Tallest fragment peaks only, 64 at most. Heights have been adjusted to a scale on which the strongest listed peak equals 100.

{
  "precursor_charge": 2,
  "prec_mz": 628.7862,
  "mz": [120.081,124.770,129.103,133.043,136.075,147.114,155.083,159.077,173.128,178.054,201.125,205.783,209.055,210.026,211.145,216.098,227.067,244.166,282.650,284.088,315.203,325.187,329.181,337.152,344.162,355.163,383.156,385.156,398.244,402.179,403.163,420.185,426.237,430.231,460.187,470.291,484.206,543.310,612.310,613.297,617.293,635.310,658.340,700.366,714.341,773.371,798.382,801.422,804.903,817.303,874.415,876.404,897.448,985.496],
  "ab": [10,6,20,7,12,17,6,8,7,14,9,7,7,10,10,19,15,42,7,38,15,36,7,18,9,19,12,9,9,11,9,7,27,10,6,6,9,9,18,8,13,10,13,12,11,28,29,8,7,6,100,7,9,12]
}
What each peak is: y1 +K (147.114), y2 +P (244.166), y3 +A (315.203), y4 +D (430.231), y5 +L (543.310), y6 +D (658.340), y7 +D (773.371), y8 +T (874.415), b2 +EN(-nh3) (227.067), b3 +G (284.088), b4 +V (383.156), b5 +T (484.206), y1-H2O (129.103), b2-H2O (209.055), a4 (355.163)
Best candidate: EN(-nh3)GVTDDLDAPK
Match probability: 0.75

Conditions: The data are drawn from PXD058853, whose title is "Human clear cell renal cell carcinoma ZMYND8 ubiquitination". Source species: Homo sapiens. The sample: strain: HEK293T; material: cell lysate immunoprecipitate; genotype: overexpression of tagged ZMYND8, ubiquitin and SPOP. Digestion protease: trypsin. Spectra from LTQ Orbitrap Elite. These are deconvoluted peaks, so an ion of higher charge, the precursor included, can appear at its 1+ m/z.